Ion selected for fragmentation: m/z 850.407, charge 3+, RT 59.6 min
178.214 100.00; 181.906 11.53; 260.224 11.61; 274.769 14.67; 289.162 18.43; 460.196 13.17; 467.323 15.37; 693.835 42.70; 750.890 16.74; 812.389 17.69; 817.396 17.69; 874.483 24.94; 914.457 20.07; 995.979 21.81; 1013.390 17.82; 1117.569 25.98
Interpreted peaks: [(289.162, "y2"), (460.196, "GC(cam)K(gg) internal"), (693.835, "y12++"), (914.457, "y16++"), (995.979, "y17++")]
Ranking:
#1 VGC(cam)K(gg)YQAEIPDRLVEGESDNR	60%
Measured neutral mass: 2548.199 Da

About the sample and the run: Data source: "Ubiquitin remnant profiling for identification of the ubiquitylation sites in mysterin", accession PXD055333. Sampled organism(s): Homo sapiens. Recorded for this sample: strain: HEK293T; material: cells; extract: K-ε-GG ubiquitin remnant peptide enrichment. Proteins were subjected to digestion with trypsin. Instrument used: Orbitrap Fusion Lumos. Fragmentation used: HCD.